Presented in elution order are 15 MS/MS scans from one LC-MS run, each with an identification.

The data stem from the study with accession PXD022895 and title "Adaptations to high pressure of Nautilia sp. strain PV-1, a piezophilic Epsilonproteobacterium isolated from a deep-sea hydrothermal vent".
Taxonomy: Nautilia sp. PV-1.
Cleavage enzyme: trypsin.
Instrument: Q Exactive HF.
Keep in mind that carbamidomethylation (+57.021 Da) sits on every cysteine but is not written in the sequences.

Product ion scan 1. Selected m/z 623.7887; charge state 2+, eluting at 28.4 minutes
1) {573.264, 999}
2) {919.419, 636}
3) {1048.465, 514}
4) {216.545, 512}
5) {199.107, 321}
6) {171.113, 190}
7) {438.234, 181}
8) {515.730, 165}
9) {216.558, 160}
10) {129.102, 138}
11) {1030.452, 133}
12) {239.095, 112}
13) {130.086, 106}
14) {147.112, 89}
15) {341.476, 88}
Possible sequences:
  TPEGGTHESGFK: 0.90
Elemental formula: C53H79N15O20 | Mass error: +0.2 ppm | Bonds covered: 5 of 11
Fragment annotation: 129.102 [y1-H2O+] | 130.086 [y1-NH3+] | 147.112 [y1+] | 171.113 [a2+] | 199.107 [b2+] | 438.234 [y4+] | 515.730 [y10-H2O++] | 573.264 [y11++] | 919.419 [y9+] | 1030.452 [y10-H2O+] | 1048.465 [y10+]

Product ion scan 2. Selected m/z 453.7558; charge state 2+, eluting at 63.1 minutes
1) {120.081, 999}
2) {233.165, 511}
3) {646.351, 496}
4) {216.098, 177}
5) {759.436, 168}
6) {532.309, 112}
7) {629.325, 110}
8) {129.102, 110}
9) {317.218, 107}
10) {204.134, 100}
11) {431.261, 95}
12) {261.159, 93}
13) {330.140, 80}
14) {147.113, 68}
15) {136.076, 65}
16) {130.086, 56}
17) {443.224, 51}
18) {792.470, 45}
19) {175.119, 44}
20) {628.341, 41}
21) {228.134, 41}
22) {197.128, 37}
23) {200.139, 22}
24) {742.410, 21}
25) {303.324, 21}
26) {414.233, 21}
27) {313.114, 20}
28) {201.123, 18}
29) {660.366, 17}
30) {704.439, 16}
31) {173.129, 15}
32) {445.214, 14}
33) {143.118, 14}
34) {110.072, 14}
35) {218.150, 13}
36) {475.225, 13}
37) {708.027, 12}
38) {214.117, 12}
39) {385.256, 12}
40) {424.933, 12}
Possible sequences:
  FLNTNLGK: 0.99
Elemental formula: C41H67N11O12 | Mass error: -0.0 ppm | Bonds covered: 7 of 7
Fragment annotation: 120.081 [imm(F)] | 129.102 [y1-H2O+] | 130.086 [y1-NH3+] | 147.113 [y1+] | 200.139 [LN-CO internal] | 204.134 [y2+] | 216.098 [NT internal] | 228.134 [LN internal] | 233.165 [a2+] | 261.159 [b2+] | 317.218 [y3+] | 330.140 [NTN internal] | 414.233 [y4-NH3+] | 431.261 [y4+] | 443.224 [LNTN internal] | 532.309 [y5+] | 628.341 [y6-H2O+] | 629.325 [y6-NH3+] | 646.351 [y6+] | 742.410 [y7-NH3+] | 759.436 [y7+]

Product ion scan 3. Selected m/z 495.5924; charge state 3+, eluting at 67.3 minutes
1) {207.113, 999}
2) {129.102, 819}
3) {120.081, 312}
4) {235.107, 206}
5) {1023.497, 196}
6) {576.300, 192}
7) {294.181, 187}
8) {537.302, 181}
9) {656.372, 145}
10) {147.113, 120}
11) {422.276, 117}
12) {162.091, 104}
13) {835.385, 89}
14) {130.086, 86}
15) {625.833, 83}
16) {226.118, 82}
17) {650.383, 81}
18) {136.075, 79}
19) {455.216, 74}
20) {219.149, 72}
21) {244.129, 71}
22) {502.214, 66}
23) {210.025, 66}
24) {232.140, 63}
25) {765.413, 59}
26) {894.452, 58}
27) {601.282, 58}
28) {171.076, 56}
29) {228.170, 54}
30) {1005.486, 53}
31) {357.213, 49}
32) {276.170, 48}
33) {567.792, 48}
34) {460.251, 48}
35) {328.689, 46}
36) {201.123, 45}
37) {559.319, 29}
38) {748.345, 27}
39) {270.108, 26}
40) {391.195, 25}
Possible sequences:
  SFVKEEDIDKFK: 0.99
Elemental formula: C68H105N15O22 | Mass error: -0.3 ppm | Bonds covered: 10 of 11
Fragment annotation: 120.081 [imm(F)] | 129.102 [y1-H2O+] | 130.086 [y1-NH3+] | 147.113 [y1+] | 207.113 [a2+] | 228.170 [VK internal] | 235.107 [b2+] | 244.129 [DK internal] | 276.170 [y2-H2O+] | 294.181 [y2+] | 357.213 [VKE internal] | 391.195 [DKF internal] | 422.276 [y3+] | 502.214 [KEED internal] | 537.302 [y4+] | 567.792 [y9-NH3++] | 576.300 [y9++] | 625.833 [y10++] | 650.383 [y5+] | 765.413 [y6+] | 835.385 [b7+] | 894.452 [y7+] | 1005.486 [y8-H2O+] | 1023.497 [y8+]

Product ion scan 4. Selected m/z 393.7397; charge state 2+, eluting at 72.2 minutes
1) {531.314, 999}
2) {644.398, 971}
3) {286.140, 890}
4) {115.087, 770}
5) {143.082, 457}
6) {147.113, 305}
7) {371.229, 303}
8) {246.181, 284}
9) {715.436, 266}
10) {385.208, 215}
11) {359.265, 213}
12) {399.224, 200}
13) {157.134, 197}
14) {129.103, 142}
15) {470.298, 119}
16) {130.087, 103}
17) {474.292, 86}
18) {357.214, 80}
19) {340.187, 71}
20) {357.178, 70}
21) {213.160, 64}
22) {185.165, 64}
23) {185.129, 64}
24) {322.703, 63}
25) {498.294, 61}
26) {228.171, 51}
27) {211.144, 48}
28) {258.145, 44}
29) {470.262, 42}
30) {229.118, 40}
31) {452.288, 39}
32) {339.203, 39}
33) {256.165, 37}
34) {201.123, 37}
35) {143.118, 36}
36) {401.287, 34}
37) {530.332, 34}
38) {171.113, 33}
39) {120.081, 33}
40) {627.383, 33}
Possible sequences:
  AAIGDLVK: 0.99
Elemental formula: C35H63N9O11 | Mass error: +0.2 ppm | Bonds covered: 7 of 7
Fragment annotation: 115.087 [a2+] | 129.103 [y1-H2O+] | 130.087 [y1-NH3+] | 143.082 [b2+] | 143.118 [IG-CO internal] | 147.113 [y1+] | 157.134 [AI-CO internal] | 171.113 [IG internal] | 185.129 [AI internal] | 185.165 [LV-CO internal] | 201.123 [DL-CO internal] | 213.160 [LV internal] | 228.171 [a3+] | 229.118 [DL internal] | 246.181 [y2+] | 256.165 [b3+] | 286.140 [IGD internal] | 322.703 [y6++] | 357.178 [AIGD internal] | 359.265 [y3+] | 385.208 [GDLV internal] | 399.224 [IGDL internal] | 474.292 [y4+] | 531.314 [y5+] | 644.398 [y6+] | 715.436 [y7+]

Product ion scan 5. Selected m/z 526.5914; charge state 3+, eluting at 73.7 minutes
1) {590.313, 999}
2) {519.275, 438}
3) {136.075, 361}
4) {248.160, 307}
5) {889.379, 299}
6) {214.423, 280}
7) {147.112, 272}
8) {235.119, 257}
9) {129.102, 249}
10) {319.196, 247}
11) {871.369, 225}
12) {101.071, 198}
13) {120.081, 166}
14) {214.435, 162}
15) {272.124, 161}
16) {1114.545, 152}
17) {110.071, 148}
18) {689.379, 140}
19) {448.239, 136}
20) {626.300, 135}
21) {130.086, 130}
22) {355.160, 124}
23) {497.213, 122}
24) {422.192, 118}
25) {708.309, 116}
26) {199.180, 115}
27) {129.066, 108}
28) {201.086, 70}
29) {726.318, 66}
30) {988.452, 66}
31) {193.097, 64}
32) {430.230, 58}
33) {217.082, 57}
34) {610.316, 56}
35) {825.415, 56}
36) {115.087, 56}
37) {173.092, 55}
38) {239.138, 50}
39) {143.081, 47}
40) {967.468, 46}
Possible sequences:
  GATPHFDYVAAEATK: 0.99
Elemental formula: C71H104N18O23 | Mass error: +0.1 ppm | Bonds covered: 12 of 14
Fragment annotation: 101.071 [a2+] | 110.071 [imm(H)] | 115.087 [AA-CO internal] | 120.081 [imm(F)] | 129.066 [b2+] | 129.102 [y1-H2O+] | 130.086 [y1-NH3+] | 136.075 [imm(Y)] | 143.081 [AA internal] | 147.112 [y1+] | 173.092 [AT internal] | 201.086 [AE internal] | 235.119 [PH internal] | 248.160 [y2+] | 272.124 [AAE internal] | 319.196 [y3+] | 430.230 [y4-H2O+] | 448.239 [y4+] | 497.213 [PHFD internal] | 519.275 [y5+] | 590.313 [y6+] | 626.300 [y11++] | 689.379 [y7+] | 708.309 [b7-H2O+] | 726.318 [b7+] | 871.369 [b8-H2O+] | 889.379 [b8+] | 967.468 [y9+] | 988.452 [b9+] | 1114.545 [y10+]

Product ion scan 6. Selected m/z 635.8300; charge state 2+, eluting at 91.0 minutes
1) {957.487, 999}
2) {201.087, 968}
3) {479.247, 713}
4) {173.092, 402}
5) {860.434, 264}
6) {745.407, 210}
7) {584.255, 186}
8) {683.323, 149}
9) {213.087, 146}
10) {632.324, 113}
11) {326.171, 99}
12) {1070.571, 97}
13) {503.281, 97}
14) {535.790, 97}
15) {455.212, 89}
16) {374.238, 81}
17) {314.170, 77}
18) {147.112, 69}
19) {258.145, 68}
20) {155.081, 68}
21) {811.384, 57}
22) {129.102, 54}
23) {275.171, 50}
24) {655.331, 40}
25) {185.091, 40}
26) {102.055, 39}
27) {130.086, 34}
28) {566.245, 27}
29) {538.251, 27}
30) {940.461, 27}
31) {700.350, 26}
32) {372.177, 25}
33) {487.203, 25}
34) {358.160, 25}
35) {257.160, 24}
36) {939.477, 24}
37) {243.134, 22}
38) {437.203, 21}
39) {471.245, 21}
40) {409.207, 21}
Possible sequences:
  AELPDLEEVQK: 0.99
Elemental formula: C55H91N13O21 | Mass error: +0.2 ppm | Bonds covered: 9 of 10
Fragment annotation: 102.055 [imm(E)] | 129.102 [y1-H2O+] | 130.086 [y1-NH3+] | 147.112 [y1+] | 173.092 [a2+] | 185.091 [PD-CO internal] | 201.087 [b2+] | 213.087 [PD internal] | 243.134 [EL internal] | 257.160 [y2-H2O+] | 258.145 [y2-NH3+] | 275.171 [y2+] | 314.170 [b3+] | 326.171 [LPD internal] | 358.160 [DLE internal] | 372.177 [LEE internal] | 374.238 [y3+] | 455.212 [ELPD internal] | 471.245 [LEEV internal] | 479.247 [y8++] | 487.203 [DLEE internal] | 503.281 [y4+] | 535.790 [y9++] | 584.255 [PDLEE internal] | 632.324 [y5+] | 683.323 [PDLEEV internal] | 745.407 [y6+] | 860.434 [y7+] | 939.477 [y8-H2O+] | 940.461 [y8-NH3+] | 957.487 [y8+] | 1070.571 [y9+]

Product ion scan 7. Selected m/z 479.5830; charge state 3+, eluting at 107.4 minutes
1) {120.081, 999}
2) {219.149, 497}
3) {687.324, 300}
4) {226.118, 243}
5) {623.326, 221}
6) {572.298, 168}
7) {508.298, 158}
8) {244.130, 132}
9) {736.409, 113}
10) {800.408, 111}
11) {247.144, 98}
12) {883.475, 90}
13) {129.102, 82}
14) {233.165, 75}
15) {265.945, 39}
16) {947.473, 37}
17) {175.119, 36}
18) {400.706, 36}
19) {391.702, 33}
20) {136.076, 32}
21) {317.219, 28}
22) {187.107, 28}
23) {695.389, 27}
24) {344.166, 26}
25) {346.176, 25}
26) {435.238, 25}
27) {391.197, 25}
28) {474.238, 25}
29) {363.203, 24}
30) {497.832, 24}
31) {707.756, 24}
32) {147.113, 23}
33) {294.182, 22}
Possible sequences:
  FVGSVFLDHM(+15.99)LR: 0.99
Elemental formula: C66H101N17O17S | Mass error: -0.7 ppm | Bonds covered: 8 of 11
Fragment annotation: 120.081 [imm(F)] | 175.119 [y1+] | 187.107 [SV internal] | 219.149 [a2+] | 226.118 [VGS-H2O internal] | 244.130 [VGS internal] | 247.144 [b2+] | 344.166 [y5++] | 363.203 [a4+] | 391.197 [b4+] | 391.702 [y6-H2O++] | 400.706 [y6++] | 435.238 [y3+] | 474.238 [y7++] | 508.298 [y4-CH4SO+] | 572.298 [y4+] | 623.326 [y5-CH4SO+] | 687.324 [y5+] | 736.409 [y6-CH4SO+] | 800.408 [y6+] | 883.475 [y7-CH4SO+] | 947.473 [y7+]

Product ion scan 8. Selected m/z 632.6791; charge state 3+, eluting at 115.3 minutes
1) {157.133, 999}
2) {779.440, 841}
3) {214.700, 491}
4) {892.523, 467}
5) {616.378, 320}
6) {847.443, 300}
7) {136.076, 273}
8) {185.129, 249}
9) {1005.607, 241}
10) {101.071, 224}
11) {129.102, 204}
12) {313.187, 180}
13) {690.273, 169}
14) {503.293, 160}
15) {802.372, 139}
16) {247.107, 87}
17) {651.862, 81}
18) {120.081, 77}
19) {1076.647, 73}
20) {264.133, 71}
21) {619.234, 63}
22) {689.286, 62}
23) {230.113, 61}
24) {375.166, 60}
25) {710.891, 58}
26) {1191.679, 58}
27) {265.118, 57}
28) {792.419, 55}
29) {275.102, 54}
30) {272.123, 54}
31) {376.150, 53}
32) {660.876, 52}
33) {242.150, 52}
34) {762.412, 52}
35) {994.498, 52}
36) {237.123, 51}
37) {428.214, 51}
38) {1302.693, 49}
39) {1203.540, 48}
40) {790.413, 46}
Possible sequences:
  AIQYTQDALIYLNNKK: 0.99
Elemental formula: C86H138N22O26 | Mass error: +0.1 ppm | Bonds covered: 10 of 15
Fragment annotation: 101.071 [imm(Q)] | 129.102 [y1-H2O+] | 136.076 [imm(Y)] | 157.133 [a2+] | 185.129 [b2+] | 230.113 [TQ internal] | 237.123 [YT-CO internal] | 242.150 [IQ internal] | 247.107 [YT-H2O internal] | 265.118 [YT internal] | 313.187 [b3+] | 428.214 [QDAL internal] | 503.293 [y4+] | 616.378 [y5+] | 651.862 [y11-NH3++] | 710.891 [y12++] | 762.412 [y6-NH3+] | 779.440 [y6+] | 792.419 [y13++] | 802.372 [b7-H2O+] | 847.443 [y14-H2O++] | 892.523 [y7+] | 1005.607 [y8+] | 1076.647 [y9+] | 1191.679 [y10+] | 1302.693 [y11-NH3+]

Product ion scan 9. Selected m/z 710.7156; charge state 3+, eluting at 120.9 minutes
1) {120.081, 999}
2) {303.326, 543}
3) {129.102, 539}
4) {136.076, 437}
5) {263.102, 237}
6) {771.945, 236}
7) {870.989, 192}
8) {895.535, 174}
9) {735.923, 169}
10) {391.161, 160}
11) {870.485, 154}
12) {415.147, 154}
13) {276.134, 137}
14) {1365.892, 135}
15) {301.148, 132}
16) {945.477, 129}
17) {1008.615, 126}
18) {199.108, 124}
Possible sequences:
  AGFDPTAPDLHLGHTVLLQK: 0.90
Elemental formula: C97H152N26O28 | Mass error: -0.9 ppm | Bonds covered: 5 of 19
Fragment annotation: 120.081 [imm(F)] | 129.102 [y1-H2O+] | 199.108 [PT internal] | 263.102 [FD internal] | 276.134 [b3+] | 391.161 [b4+] | 735.923 [y13++] | 870.485 [y16++] | 870.989 [y16++ iso1] | 895.535 [y8+] | 1008.615 [y9+]

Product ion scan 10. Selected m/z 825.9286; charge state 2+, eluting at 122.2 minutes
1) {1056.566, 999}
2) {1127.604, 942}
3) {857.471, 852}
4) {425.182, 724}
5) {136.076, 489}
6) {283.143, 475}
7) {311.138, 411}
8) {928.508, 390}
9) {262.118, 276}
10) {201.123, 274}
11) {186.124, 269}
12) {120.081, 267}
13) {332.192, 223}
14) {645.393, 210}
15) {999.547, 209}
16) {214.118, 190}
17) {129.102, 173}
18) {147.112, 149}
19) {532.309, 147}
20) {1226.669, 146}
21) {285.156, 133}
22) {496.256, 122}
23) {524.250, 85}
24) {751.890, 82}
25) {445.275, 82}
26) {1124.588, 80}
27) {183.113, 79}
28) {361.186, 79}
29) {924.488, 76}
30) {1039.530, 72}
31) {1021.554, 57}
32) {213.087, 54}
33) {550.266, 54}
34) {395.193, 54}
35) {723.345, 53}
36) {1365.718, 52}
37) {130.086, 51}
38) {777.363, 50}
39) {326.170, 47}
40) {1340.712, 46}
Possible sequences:
  YFNVAGAAPDLSIGQK: 0.99
Elemental formula: C75H115N19O23 | Mass error: +0.8 ppm | Bonds covered: 12 of 15
Fragment annotation: 120.081 [imm(F)] | 129.102 [y1-H2O+] | 130.086 [y1-NH3+] | 136.076 [imm(Y)] | 147.112 [y1+] | 183.113 [LS-H2O internal] | 186.124 [NV-CO internal] | 201.123 [LS internal] | 213.087 [PD internal] | 214.118 [NV internal] | 262.118 [FN internal] | 283.143 [a2+] | 285.156 [NVA internal] | 311.138 [b2+] | 326.170 [PDL internal] | 332.192 [y3+] | 361.186 [FNV internal] | 425.182 [b3+] | 445.275 [y4+] | 496.256 [a4+] | 524.250 [b4+] | 532.309 [y5+] | 645.393 [y6+] | 723.345 [b7+] | 857.471 [y8+] | 928.508 [y9+] | 999.547 [y10+] | 1039.530 [y11-NH3+] | 1056.566 [y11+] | 1127.604 [y12+] | 1226.669 [y13+] | 1340.712 [y14+]

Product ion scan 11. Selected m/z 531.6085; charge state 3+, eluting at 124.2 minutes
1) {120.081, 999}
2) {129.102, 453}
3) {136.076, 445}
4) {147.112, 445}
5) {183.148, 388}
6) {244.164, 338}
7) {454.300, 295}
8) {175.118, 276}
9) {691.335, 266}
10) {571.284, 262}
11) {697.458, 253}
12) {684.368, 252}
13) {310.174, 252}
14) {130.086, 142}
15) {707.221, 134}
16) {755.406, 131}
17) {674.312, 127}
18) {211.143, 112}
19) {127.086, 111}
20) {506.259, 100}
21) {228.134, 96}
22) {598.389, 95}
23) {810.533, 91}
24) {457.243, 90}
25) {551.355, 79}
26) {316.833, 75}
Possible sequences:
  KDVYANFAINFYK: 0.99
Elemental formula: C77H109N17O20 | Mass error: +0.1 ppm | Bonds covered: 8 of 12
Fragment annotation: 120.081 [imm(F)] | 129.102 [y1-H2O+] | 130.086 [y1-NH3+] | 136.076 [imm(Y)] | 147.112 [y1+] | 228.134 [IN internal] | 310.174 [y2+] | 457.243 [y3+] | 506.259 [b4+] | 571.284 [y4+] | 674.312 [b6-NH3+] | 684.368 [y5+] | 691.335 [b6+] | 755.406 [y6+]

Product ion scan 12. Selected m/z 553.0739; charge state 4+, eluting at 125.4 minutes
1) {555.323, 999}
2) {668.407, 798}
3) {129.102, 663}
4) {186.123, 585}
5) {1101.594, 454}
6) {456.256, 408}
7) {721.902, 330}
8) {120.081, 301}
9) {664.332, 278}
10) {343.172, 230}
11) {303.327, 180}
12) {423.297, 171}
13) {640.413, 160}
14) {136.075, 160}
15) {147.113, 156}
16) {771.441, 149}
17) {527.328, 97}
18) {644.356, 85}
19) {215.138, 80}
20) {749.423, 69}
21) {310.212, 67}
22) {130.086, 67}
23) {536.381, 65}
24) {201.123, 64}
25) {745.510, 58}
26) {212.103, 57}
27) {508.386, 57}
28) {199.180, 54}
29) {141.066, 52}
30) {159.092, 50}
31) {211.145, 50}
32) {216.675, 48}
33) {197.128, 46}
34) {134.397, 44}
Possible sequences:
  RADIVIVGVGKPNLITADMVK: 0.90
Elemental formula: C98H173N27O28S | Mass error: +0.0 ppm | Bonds covered: 8 of 20
Fragment annotation: 129.102 [y1-H2O+] | 130.086 [y1-NH3+] | 147.113 [y1+] | 186.123 [GK internal] | 197.128 [IT-H2O internal] | 212.103 [PN internal] | 215.138 [IT internal] | 343.172 [b3+] | 456.256 [b4+] | 527.328 [a5+] | 555.323 [b5+] | 640.413 [a6+] | 664.332 [y6+] | 668.407 [b6+] | 721.902 [y14++] | 771.441 [y15++] | 1101.594 [y10+]

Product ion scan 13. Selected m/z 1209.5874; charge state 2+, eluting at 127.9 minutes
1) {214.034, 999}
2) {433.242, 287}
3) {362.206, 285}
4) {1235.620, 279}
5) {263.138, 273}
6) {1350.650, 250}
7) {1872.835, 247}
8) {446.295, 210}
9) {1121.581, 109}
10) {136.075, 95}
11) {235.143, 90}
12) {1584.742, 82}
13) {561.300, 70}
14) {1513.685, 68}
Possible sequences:
  YVVAIGACAYDGGPYNDSVSVIK: 0.90
Elemental formula: C108H164N26O35S | Mass error: +1.2 ppm | Bonds covered: 9 of 22
Fragment annotation: 136.075 [imm(Y)] | 235.143 [a2+] | 263.138 [b2+] | 362.206 [b3+] | 433.242 [b4+] | 446.295 [y4+] | 1121.581 [y10+] | 1235.620 [y12+] | 1350.650 [y13+] | 1584.742 [y15+] | 1872.835 [y18+]

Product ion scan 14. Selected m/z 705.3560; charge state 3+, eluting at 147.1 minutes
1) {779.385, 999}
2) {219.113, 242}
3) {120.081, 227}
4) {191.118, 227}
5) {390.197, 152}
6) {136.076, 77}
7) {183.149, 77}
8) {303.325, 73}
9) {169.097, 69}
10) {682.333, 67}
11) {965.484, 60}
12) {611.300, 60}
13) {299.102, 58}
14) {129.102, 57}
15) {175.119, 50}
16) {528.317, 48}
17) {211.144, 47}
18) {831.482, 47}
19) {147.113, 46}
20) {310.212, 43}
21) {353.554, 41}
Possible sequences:
  AFIPLVSGFGCSVPAYMAAR: 0.90
Elemental formula: C97H148N24O25S2 | Mass error: -1.3 ppm | Bonds covered: 6 of 19
Fragment annotation: 120.081 [imm(F)] | 136.076 [imm(Y)] | 169.097 [PA internal] | 175.119 [y1+] | 183.149 [IP-CO internal] | 191.118 [a2+] | 211.144 [IP internal] | 219.113 [b2+] | 310.212 [PLV internal] | 390.197 [y7++] | 611.300 [y5+] | 682.333 [y6+] | 779.385 [y7+] | 965.484 [y9+]

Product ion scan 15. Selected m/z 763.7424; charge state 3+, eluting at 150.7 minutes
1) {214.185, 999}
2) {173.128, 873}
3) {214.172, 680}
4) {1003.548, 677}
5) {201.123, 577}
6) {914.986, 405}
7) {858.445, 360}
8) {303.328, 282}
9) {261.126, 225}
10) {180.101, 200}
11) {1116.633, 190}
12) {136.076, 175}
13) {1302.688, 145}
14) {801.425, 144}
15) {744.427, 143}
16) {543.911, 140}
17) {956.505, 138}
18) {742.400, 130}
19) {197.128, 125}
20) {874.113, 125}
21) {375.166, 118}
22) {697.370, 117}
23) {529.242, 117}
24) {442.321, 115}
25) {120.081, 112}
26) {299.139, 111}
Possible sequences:
  TVIM(+15.99)LNDAIDAISTALKEQAR: 0.90
Elemental formula: C97H169N27O34S | Mass error: +0.3 ppm | Bonds covered: 8 of 20
Fragment annotation: 173.128 [a2+] | 201.123 [b2+] | 261.126 [IM(+15.99) internal] | 375.166 [M(+15.99)LN internal] | 742.400 [prec-CH4SO+++] | 744.427 [y6+] | 801.425 [y15++] | 858.445 [y16++] | 914.986 [y17++] | 1003.548 [y9+] | 1116.633 [y10+] | 1302.688 [y12+]